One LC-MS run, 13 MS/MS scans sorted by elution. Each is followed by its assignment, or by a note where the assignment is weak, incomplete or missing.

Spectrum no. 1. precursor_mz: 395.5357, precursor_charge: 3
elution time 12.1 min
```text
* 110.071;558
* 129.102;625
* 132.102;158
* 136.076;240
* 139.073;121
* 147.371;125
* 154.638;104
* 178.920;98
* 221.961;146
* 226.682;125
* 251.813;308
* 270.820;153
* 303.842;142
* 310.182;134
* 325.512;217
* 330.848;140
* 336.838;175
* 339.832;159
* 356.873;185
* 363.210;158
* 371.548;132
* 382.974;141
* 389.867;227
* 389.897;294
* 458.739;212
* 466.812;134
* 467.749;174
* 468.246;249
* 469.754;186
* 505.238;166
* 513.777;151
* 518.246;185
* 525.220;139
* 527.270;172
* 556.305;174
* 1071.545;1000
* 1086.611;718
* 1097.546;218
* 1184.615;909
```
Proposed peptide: none found

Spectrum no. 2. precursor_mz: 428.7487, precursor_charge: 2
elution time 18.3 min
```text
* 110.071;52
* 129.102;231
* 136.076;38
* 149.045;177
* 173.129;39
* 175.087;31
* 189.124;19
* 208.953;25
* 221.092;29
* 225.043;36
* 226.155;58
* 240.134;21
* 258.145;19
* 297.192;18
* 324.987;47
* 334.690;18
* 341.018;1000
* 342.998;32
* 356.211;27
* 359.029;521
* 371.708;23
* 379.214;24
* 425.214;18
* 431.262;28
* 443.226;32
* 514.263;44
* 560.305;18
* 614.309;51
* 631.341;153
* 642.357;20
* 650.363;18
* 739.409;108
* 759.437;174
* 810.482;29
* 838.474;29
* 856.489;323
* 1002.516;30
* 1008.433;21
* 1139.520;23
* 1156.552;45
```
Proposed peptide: PKAEKNAV (95%)
Mods: none; Calculated monoisotopic mass: 855.4814 Da
Assignments: 189.12: y2 | 226.16: b2 | 297.19: b3 | 334.69: b6 2+ | 371.71: y7-NH3 2+ | 431.26: y4 | 560.31: y5 | 614.31: y6-NH3 | 631.34: y6 | 650.36: b6-H2O | 739.41: b7 | 759.44: y7 | 856.49: precursor

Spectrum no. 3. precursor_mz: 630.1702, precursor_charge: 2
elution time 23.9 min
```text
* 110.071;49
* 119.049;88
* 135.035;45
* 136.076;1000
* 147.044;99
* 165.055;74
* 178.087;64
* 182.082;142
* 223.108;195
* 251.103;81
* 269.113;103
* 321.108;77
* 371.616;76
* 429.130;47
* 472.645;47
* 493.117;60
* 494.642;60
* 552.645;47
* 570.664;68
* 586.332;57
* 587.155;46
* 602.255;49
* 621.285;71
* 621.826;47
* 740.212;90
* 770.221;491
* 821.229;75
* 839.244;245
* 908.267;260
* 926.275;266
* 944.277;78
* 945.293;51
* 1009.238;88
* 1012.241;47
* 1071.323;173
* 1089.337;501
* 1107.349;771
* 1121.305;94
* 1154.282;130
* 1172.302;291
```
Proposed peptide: no confident match

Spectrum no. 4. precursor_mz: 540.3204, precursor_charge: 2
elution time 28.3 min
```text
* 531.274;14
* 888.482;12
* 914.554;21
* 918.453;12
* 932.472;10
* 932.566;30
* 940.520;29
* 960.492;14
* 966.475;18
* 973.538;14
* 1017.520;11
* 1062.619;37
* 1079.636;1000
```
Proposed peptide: no peptide assigned

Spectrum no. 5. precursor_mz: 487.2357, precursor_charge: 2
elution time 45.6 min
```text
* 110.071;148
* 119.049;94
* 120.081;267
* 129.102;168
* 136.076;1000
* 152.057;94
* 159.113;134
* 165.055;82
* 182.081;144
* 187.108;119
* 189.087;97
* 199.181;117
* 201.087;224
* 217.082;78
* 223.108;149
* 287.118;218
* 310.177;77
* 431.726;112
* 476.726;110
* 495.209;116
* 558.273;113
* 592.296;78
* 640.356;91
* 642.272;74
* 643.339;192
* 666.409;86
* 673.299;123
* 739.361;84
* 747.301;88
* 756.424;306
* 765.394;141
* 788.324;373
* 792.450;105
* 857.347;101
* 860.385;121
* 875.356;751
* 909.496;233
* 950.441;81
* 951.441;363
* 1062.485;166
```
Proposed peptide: unidentified

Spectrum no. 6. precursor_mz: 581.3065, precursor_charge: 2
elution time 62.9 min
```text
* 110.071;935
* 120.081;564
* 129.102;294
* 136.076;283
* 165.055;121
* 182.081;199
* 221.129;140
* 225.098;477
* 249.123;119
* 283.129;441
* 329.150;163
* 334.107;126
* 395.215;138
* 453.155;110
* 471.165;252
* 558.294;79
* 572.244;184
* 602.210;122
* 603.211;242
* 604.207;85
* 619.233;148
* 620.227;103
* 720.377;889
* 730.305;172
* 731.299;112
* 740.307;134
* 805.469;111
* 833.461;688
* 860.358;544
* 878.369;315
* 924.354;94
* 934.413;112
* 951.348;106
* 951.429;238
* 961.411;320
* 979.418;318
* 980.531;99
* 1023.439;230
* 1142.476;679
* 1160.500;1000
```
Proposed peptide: RTHPVEIFY (85%)
Mods: none; Calculated monoisotopic mass: 1160.5978 Da
Assignments: 110.07: imm(H) | 120.08: imm(F) | 136.08: imm(Y) | 182.08: y1 | 329.15: y2 | 395.22: b3 | 720.38: b6 | 805.47: a7 | 833.46: b7 | 980.53: b8

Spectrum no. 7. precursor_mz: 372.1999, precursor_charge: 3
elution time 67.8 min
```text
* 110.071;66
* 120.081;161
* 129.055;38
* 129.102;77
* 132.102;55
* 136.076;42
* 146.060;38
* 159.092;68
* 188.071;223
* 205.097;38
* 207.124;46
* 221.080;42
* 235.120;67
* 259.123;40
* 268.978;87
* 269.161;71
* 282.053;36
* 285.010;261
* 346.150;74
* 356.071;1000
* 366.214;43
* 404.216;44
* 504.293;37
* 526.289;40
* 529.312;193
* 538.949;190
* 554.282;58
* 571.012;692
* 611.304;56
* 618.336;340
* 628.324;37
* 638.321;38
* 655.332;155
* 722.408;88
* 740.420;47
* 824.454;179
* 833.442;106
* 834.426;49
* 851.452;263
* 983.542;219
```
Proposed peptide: MSRIFNPHL (90%)
Mods: none; Calculated monoisotopic mass: 1113.5753 Da
Assignments: 110.07: imm(H) | 120.08: imm(F) | 132.10: y1 | 269.16: y2 | 366.21: y3 | 983.54: y8

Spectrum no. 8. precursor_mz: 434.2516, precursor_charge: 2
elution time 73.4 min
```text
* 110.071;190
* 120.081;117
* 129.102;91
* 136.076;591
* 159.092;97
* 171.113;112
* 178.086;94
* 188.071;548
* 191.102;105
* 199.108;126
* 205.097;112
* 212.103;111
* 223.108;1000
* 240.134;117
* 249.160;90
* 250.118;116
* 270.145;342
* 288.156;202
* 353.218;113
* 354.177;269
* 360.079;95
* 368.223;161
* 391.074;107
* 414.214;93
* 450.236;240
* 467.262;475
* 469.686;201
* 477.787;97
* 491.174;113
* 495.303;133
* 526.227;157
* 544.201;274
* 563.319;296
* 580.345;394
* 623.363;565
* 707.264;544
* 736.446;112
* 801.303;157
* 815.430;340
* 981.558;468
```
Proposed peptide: NPAALLPTA (75%); alternatively PQQILPTA (20%)
Assignments (first sequence): 191.10: y2 | 212.10: b2 | 240.13: internal-PAA | 270.15: y3-H2O | 288.16: y3 | 353.22: internal-PAAL | 354.18: b4 | 450.24: b5-NH3 | 467.26: b5 | 563.32: b6-NH3 | 580.35: b6

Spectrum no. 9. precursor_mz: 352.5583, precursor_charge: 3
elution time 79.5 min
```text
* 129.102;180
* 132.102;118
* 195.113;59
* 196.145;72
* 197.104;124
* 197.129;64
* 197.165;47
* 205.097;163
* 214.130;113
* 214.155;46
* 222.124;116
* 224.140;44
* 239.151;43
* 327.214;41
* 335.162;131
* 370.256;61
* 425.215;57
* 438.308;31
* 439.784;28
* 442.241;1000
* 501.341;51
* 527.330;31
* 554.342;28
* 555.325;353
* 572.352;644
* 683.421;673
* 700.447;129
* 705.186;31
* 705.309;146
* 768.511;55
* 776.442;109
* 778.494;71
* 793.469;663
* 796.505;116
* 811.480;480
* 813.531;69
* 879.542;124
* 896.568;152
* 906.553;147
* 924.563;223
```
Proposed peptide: GRIDIKQLI (95%)
Mods: none; Calculated monoisotopic mass: 1054.6499 Da
Assignments: 132.10: y1 | 197.10: b2-NH3 | 214.13: b2 | 327.21: b3 | 425.22: b4-NH3 | 442.24: b4 | 501.34: y4 | 527.33: a5 | 555.33: b5 | 683.42: b6 | 793.47: b7-H2O | 811.48: b7 | 896.57: a8 | 906.55: b8-H2O | 924.56: b8

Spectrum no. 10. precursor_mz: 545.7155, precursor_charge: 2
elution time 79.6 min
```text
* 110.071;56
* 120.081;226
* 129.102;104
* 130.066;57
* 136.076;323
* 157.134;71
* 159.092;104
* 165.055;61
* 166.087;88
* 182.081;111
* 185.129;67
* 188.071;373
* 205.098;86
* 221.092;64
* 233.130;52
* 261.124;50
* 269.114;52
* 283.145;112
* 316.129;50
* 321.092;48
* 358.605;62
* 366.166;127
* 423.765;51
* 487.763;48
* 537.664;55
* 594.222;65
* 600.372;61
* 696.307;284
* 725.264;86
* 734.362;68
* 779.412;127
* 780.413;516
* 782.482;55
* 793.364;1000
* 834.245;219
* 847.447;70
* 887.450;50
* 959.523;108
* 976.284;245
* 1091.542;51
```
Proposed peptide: MSDPYMPSY (90%)
Mods: none; Calculated monoisotopic mass: 1089.4147 Da
Assignments: 136.08: imm(Y) | 182.08: y1 | 269.11: y2 | 366.17: y3 | 594.22: b5 | 725.26: b6

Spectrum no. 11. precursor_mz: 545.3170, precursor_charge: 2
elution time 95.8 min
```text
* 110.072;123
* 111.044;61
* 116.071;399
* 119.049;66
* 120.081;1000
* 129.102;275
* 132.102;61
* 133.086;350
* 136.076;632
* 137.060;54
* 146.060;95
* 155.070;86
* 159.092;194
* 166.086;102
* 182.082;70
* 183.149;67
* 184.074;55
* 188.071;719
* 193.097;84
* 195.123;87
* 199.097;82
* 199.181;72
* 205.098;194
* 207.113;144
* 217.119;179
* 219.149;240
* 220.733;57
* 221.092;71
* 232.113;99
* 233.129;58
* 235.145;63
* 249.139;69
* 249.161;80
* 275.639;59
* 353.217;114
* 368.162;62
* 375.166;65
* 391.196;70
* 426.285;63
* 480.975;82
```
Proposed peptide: unknown

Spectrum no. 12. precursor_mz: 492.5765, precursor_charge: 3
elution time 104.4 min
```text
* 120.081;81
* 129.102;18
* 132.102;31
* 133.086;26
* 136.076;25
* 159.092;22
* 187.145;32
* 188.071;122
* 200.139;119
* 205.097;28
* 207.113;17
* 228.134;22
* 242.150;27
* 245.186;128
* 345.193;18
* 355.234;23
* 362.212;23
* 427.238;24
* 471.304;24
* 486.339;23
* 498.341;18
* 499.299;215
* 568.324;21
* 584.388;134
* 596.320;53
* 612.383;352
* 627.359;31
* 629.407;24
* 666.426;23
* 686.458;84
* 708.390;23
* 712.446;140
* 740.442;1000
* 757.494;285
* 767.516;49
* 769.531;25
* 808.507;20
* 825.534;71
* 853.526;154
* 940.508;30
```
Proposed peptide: not identified

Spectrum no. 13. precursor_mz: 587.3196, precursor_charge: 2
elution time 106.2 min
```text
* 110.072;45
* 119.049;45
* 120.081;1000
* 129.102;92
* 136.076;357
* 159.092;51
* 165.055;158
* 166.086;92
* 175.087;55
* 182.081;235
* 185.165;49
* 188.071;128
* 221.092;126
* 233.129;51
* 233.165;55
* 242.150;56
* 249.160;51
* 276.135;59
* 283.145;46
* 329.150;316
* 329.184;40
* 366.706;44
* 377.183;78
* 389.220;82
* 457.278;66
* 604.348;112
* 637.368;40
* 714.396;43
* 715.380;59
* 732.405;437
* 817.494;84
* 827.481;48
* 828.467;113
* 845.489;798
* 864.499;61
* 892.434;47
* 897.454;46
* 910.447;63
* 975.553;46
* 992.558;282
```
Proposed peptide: KSQIFQIFY (95%)
Mods: none; Calculated monoisotopic mass: 1172.6230 Da
Assignments: 120.08: imm(F) | 136.08: imm(Y) | 182.08: y1 | 242.15: internal-QI | 276.14: internal-FQ | 329.15: y2 | 329.18: internal-SQI | 366.71: b6 2+ | 389.22: internal-QIF | 457.28: b4 | 604.35: b5 | 714.40: b6-H2O | 715.38: b6-NH3 | 732.41: b6 | 817.49: a7 | 827.48: b7-H2O | 828.47: b7-NH3 | 845.49: b7 | 992.56: b8

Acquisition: Organism of origin: Homo sapiens. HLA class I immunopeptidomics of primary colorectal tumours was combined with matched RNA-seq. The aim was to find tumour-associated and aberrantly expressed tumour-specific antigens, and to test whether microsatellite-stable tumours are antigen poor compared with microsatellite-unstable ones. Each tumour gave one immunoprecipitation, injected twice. Conditions of this sample: material: primary tumor tissue (colon); clinical group: colorectal adenocarcinoma; extract: HLA class I peptides (W6/32 immunoprecipitation). Keep in mind that nobody digested this sample with a protease before measuring it. Acquisition instrument: Orbitrap Ascend.